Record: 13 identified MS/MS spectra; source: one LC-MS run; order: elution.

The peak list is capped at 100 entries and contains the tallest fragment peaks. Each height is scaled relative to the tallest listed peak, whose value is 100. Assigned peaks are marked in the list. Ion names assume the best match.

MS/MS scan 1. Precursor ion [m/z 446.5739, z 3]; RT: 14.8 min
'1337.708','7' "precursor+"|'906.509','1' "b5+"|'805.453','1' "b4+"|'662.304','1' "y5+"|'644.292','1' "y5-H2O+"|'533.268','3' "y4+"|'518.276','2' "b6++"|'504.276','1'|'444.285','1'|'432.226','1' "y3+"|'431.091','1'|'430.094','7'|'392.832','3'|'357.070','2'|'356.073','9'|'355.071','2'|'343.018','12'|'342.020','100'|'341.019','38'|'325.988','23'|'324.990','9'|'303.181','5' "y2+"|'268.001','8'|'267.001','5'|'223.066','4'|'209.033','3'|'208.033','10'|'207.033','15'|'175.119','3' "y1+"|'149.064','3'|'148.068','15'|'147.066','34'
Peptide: [iTRAQ8plex]-RNTETEQR
Certainty: 0.90
Molecular formula: C46[13C]7H92N19[15N]O20; Monoisotopic mass: 1336.7002 Da; Bond coverage: 5 of 7; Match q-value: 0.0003; Protein match: Unconventional myosin-VI (MYO6, Q9UM54); Organism: Homo sapiens

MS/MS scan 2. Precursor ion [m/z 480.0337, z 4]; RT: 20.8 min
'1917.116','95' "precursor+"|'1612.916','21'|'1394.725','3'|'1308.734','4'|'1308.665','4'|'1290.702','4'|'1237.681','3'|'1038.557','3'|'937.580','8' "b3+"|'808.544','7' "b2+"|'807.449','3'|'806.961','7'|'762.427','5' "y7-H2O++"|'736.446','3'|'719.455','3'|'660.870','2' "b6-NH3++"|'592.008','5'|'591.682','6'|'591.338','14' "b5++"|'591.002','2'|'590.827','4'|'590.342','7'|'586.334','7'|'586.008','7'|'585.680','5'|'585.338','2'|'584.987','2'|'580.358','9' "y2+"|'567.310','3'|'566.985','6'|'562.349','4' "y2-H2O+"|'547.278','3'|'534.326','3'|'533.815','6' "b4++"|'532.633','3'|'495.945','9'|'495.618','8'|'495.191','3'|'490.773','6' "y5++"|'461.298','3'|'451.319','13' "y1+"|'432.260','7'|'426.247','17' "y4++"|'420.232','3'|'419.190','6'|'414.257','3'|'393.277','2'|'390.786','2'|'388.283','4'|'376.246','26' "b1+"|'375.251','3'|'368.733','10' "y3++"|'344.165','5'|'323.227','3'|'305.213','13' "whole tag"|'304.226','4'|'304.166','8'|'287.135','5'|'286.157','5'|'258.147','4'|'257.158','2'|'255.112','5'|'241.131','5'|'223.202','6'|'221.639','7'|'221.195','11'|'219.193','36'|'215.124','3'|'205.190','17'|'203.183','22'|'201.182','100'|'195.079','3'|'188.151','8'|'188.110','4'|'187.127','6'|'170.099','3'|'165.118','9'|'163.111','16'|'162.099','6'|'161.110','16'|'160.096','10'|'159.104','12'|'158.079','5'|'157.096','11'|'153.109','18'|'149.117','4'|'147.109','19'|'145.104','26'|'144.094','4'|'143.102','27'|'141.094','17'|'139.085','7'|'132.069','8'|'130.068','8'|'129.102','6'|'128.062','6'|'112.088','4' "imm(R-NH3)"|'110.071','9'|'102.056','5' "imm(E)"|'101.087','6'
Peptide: [iTRAQ8plex]-AK[iTRAQ8plex]EEDREK[iTRAQ8plex]
Certainty: 0.90
Molecular formula: C61[13C]21H141N22[15N]3O26; Monoisotopic mass: 1916.1095 Da; Bond coverage: 7 of 7; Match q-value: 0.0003; Protein match: Calpastatin (CAST, P20810); Organism: Homo sapiens

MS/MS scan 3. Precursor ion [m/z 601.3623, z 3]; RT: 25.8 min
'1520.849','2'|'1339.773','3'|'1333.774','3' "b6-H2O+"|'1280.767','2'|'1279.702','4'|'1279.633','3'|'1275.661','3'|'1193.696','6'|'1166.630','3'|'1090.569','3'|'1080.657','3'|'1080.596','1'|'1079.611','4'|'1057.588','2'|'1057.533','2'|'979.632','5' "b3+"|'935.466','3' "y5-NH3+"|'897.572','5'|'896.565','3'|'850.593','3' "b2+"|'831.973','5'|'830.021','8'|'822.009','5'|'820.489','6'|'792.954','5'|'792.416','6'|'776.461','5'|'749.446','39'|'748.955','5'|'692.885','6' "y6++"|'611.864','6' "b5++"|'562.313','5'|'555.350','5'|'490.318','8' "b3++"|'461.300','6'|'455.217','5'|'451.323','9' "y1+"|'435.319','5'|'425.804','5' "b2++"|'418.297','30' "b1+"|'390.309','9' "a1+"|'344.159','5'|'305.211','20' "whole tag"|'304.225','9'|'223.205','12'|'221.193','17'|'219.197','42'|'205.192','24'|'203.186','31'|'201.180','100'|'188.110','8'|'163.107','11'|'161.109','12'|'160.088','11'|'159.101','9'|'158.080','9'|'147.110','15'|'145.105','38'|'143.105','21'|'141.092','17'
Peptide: [iTRAQ8plex]-IK[iTRAQ8plex]EENEK[iTRAQ8plex]
Certainty: 0.90
Molecular formula: C58[13C]21H136N19[15N]3O24; Monoisotopic mass: 1801.0713 Da; Bond coverage: 5 of 6

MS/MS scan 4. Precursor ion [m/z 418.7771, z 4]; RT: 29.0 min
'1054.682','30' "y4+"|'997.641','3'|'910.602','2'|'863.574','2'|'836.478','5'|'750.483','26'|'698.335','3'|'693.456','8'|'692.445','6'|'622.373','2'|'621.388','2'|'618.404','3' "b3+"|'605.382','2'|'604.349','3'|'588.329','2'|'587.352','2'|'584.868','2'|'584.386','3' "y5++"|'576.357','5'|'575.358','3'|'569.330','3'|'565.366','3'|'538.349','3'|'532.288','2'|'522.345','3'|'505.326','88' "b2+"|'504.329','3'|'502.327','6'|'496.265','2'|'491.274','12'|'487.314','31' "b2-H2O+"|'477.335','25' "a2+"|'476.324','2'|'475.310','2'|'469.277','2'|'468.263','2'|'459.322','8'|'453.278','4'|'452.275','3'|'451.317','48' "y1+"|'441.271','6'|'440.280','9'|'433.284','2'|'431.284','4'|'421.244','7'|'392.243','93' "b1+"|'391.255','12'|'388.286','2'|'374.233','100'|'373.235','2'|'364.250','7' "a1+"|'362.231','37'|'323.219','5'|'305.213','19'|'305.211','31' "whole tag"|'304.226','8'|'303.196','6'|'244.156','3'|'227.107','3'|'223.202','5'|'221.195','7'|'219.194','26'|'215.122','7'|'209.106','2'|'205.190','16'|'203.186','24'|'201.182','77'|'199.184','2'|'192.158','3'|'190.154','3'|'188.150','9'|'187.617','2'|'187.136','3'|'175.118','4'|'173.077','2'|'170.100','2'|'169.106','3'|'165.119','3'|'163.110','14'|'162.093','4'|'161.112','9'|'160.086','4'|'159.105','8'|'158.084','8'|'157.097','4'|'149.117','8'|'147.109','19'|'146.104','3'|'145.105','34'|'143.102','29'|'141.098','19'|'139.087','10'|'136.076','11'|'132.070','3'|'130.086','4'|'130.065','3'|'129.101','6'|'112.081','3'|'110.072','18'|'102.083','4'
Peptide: [iTRAQ8plex]-SILGNK[iTRAQ8plex]K[iTRAQ8plex]
Certainty: 0.90
Molecular formula: C54[13C]21H134N19[15N]3O19; Monoisotopic mass: 1671.0811 Da; Bond coverage: 4 of 6; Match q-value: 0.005; Protein match: Zinc finger protein 132 (ZNF132, P52740); Organism: Homo sapiens

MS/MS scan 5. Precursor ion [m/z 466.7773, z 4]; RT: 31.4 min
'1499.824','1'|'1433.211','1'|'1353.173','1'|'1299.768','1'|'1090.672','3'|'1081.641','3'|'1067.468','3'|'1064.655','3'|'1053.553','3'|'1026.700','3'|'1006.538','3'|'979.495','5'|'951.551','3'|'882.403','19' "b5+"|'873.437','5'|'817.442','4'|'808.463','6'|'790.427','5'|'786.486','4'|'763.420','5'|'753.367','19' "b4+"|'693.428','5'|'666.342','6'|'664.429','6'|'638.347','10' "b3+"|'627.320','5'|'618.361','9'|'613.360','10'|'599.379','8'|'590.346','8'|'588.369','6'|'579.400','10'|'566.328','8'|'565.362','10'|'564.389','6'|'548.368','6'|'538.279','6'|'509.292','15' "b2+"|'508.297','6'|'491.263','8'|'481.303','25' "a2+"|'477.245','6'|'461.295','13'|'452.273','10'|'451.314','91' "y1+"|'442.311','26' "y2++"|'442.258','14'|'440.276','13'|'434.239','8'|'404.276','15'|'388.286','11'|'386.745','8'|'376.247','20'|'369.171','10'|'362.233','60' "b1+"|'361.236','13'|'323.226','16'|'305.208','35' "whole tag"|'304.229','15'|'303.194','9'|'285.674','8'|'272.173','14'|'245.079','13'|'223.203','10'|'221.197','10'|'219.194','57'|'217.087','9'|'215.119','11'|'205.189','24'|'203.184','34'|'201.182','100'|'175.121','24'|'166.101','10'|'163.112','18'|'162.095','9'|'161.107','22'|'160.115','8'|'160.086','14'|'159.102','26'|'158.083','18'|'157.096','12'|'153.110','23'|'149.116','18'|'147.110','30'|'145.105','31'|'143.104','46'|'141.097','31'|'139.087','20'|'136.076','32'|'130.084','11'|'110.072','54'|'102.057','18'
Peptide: [iTRAQ8plex]-GFEDEVK[iTRAQ8plex]K[iTRAQ8plex]
Certainty: 0.99
Molecular formula: C63[13C]21H138N19[15N]3O24; Monoisotopic mass: 1863.0870 Da; Bond coverage: 7 of 7; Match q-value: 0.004; Protein match: eIF5-mimic protein 2 (BZW1, Q7L1Q6); Organism: Homo sapiens

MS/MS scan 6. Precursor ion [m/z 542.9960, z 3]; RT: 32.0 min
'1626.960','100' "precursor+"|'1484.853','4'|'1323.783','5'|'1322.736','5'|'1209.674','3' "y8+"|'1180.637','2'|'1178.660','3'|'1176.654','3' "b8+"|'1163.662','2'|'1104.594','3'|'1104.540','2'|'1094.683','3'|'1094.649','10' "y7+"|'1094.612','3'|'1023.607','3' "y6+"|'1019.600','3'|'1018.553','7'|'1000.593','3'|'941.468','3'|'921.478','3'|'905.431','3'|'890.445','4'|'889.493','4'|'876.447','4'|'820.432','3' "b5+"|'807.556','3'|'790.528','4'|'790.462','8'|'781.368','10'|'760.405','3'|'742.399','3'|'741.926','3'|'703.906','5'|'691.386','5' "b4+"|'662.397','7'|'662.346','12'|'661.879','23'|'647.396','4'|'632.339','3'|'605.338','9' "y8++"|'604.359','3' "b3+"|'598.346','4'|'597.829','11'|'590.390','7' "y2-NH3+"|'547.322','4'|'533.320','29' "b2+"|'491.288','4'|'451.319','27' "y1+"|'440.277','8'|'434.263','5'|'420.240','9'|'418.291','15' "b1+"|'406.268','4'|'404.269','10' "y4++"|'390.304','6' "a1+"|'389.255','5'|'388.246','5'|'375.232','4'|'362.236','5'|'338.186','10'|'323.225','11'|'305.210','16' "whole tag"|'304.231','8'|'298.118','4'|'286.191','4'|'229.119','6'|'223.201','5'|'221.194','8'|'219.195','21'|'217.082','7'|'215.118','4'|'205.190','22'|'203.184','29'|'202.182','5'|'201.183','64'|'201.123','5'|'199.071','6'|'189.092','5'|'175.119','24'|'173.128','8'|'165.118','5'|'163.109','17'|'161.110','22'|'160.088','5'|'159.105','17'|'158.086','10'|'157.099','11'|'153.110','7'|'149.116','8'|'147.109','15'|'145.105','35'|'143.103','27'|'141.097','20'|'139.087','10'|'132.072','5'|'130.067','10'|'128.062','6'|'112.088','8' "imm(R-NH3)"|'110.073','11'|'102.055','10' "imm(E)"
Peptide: [iTRAQ8plex]-LDASESLRK[iTRAQ8plex]
Certainty: 0.90
Molecular formula: C56[13C]14H123N19[15N]2O22; Monoisotopic mass: 1625.9562 Da; Bond coverage: 6 of 8; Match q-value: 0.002; Protein match: Clathrin heavy chain 1 (CLTC, Q00610); Organism: Homo sapiens

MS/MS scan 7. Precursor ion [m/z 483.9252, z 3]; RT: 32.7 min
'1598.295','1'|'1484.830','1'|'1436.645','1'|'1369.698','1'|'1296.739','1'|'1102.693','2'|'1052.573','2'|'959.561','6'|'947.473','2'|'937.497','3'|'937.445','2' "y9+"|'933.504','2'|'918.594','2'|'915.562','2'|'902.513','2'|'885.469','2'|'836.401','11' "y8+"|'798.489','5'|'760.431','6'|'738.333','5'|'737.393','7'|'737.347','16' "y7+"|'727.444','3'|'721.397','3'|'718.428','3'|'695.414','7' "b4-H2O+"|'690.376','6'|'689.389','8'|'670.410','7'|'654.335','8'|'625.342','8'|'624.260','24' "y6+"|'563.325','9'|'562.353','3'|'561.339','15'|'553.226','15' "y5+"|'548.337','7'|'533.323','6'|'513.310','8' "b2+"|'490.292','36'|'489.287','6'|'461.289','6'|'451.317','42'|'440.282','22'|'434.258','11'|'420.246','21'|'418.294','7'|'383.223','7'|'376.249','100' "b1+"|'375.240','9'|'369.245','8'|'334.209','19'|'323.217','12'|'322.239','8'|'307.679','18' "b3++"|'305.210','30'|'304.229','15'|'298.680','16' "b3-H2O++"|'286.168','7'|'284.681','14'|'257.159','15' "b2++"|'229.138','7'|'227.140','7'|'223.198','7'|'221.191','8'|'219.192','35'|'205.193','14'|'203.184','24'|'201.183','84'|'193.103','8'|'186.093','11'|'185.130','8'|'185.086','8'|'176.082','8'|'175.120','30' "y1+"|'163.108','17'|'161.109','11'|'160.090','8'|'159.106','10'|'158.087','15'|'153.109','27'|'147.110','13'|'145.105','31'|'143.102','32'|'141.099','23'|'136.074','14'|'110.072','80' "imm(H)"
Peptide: [iTRAQ8plex]-AHTVLAASC[Methylthio]AR
Certainty: 0.99
Molecular formula: C53[13C]7H104N19[15N]O17S2; Monoisotopic mass: 1448.7535 Da; Bond coverage: 7 of 10; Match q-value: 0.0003; Protein match: Protein THEM6 (THEM6, Q8WUY1); Organism: Homo sapiens

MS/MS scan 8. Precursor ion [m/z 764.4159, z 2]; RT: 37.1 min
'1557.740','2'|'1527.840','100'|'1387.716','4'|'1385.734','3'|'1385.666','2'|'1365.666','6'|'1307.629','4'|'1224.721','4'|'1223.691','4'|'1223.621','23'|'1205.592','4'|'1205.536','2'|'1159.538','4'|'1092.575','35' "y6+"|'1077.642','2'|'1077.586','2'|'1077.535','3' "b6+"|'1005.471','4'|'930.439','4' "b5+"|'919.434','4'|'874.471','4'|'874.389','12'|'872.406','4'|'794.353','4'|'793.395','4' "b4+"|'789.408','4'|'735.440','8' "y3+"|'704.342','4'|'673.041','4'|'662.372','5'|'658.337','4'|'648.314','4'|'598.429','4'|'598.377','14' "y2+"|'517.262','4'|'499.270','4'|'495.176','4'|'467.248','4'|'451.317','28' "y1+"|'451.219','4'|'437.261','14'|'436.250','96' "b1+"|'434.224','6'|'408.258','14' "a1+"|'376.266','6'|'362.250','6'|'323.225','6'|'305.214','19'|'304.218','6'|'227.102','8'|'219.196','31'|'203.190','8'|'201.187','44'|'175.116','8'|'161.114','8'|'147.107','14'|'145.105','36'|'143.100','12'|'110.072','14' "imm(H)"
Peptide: [iTRAQ8plex]-MPEMHFK[iTRAQ8plex]
Certainty: 0.85
Molecular formula: C55[13C]14H110N16[15N]2O16S2; Monoisotopic mass: 1526.8199 Da; Bond coverage: 4 of 6; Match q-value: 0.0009; Protein match: Neuroblast differentiation-associated protein AHNAK (AHNAK, Q09666); Organism: Homo sapiens

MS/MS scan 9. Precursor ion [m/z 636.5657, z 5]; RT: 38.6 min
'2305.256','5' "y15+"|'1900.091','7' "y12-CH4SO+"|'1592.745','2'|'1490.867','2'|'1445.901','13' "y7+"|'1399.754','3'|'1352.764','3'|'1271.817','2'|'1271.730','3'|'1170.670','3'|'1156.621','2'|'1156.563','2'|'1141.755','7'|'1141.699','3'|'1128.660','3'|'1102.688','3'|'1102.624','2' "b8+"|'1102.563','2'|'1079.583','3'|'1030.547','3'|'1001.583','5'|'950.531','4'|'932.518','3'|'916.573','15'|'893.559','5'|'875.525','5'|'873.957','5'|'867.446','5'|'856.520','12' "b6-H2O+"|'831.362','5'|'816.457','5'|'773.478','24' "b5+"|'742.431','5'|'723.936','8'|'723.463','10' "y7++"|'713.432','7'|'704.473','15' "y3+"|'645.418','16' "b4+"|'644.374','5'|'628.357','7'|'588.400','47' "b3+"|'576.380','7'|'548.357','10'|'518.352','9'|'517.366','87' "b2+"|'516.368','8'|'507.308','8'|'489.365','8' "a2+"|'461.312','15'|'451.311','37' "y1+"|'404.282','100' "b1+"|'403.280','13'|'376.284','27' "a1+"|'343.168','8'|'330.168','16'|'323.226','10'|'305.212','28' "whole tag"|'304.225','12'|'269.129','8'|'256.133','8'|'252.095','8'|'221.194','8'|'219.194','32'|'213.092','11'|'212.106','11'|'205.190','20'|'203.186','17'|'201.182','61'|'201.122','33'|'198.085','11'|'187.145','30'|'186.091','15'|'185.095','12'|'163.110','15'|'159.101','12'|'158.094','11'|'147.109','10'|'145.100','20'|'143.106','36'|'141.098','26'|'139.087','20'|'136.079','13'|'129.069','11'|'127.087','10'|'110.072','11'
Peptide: [iTRAQ8plex]-VLAGQTLDINM[Oxidation]AGEPK[iTRAQ8plex]PDRPK[iTRAQ8plex]
Certainty: 0.99
Molecular formula: C118[13C]21H236N37[15N]3O41S; Monoisotopic mass: 3177.7948 Da; Bond coverage: 10 of 20; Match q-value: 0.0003; Protein match: RNA-binding protein Raly (RALY, Q9UKM9); Organism: Homo sapiens

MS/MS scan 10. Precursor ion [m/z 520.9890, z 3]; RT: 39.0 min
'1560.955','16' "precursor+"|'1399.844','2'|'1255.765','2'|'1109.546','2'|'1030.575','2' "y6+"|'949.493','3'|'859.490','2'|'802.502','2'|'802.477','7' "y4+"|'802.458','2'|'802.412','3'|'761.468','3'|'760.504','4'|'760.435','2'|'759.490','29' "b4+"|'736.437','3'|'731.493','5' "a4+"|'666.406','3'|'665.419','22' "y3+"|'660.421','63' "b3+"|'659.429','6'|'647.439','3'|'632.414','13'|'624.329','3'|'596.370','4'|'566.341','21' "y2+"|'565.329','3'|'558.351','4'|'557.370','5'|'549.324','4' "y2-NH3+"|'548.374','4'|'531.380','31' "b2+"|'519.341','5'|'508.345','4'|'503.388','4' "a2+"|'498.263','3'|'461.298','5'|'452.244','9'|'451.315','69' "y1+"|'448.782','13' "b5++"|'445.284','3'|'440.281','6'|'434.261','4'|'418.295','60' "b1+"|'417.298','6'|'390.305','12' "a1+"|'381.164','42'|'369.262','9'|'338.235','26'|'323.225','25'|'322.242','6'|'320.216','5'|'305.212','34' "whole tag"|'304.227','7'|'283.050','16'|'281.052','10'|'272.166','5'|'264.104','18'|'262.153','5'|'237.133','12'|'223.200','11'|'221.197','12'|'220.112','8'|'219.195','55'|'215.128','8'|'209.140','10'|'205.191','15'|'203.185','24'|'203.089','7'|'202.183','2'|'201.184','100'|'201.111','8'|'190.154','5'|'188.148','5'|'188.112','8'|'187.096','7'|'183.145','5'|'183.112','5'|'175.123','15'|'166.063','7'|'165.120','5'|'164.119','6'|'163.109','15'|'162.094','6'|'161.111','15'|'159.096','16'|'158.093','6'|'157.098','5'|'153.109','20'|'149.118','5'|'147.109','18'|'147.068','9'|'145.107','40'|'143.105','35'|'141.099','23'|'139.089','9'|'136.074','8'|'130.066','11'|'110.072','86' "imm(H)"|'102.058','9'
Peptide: [iTRAQ8plex]-ILEVHVDK[iTRAQ8plex]
Certainty: 0.99
Molecular formula: C57[13C]14H121N17[15N]2O19; Monoisotopic mass: 1559.9497 Da; Bond coverage: 7 of 7; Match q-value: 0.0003; Protein match: DnaJ homolog subfamily A member 2 (DNAJA2, O60884); Organism: Homo sapiens

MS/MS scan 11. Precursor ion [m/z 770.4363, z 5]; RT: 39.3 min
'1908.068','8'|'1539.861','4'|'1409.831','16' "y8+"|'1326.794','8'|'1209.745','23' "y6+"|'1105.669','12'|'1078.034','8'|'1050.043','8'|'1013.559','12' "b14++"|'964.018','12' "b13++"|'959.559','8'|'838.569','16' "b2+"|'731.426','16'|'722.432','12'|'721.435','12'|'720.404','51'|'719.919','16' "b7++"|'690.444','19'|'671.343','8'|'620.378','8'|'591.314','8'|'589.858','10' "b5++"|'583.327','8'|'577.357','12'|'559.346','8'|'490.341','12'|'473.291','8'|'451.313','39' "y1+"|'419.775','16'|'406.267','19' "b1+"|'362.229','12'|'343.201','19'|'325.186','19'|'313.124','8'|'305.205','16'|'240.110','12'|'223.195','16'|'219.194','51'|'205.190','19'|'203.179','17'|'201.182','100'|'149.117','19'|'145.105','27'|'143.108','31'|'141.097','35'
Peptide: [iTRAQ8plex]-TK[iTRAQ8plex]PQDM[Oxidation]ISAGGESVAGITAISGK[iTRAQ8plex]PGDK[iTRAQ8plex]
Certainty: 0.90
Molecular formula: C138[13C]28H283N43[15N]4O53S; Monoisotopic mass: 3847.1436 Da; Bond coverage: 9 of 26; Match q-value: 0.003; Protein match: Calpastatin (CAST, P20810); Organism: Homo sapiens

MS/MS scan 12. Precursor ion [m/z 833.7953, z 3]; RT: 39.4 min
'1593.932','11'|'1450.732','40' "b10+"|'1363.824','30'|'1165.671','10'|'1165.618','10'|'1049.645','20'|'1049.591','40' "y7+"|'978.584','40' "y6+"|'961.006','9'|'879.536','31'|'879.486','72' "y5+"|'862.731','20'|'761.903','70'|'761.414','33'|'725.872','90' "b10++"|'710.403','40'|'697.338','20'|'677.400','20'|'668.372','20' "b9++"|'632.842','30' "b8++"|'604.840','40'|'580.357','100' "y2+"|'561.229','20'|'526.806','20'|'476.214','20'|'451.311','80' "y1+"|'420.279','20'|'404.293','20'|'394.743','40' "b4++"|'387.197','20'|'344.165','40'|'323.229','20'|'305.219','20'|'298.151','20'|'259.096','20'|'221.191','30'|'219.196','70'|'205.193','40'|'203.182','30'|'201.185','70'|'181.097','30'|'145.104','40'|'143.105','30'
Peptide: [iTRAQ8plex]-VRIDQYQGADAVGLEEK[iTRAQ8plex]
Certainty: 0.90
Molecular formula: C95[13C]14H179N29[15N]2O35; Monoisotopic mass: 2498.3590 Da; Bond coverage: 8 of 16; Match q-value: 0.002; Protein match: Thioredoxin-like protein 1 (TXNL1, O43396); Organism: Homo sapiens

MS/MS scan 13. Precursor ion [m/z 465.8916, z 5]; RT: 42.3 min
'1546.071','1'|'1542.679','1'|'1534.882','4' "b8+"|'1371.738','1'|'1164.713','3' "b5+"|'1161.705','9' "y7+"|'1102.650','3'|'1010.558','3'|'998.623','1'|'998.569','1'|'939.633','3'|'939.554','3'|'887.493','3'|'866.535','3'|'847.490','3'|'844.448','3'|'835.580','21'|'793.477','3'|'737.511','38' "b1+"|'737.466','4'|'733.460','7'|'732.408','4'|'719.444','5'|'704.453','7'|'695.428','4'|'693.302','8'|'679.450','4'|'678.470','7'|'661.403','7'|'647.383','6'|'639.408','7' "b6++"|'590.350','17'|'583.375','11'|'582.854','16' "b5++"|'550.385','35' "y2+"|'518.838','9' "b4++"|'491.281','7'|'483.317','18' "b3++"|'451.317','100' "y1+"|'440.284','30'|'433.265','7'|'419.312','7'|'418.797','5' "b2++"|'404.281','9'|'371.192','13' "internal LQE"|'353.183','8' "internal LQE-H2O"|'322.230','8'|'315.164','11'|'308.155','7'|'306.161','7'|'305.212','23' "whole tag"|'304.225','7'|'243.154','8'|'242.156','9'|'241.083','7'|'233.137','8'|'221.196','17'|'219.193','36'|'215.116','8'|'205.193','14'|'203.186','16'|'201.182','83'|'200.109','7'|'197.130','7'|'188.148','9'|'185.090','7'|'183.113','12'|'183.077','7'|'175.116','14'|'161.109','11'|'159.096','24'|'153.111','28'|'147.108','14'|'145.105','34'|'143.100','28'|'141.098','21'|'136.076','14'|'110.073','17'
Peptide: [iTRAQ8plex]-K[iTRAQ8plex]VEAQLQELQVK[iTRAQ8plex]
Certainty: 0.99
Molecular formula: C83[13C]21H181N26[15N]3O29; Monoisotopic mass: 2324.4196 Da; Bond coverage: 9 of 11; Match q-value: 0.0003; Protein match: Myosin-9 (MYH9, P35579); Organism: Homo sapiens

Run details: This one is from Homo sapiens. Experimental condition: strain: Calu-3; material: cells. Proteins were cut into peptides with trypsin. Instrument = TripleTOF 5600.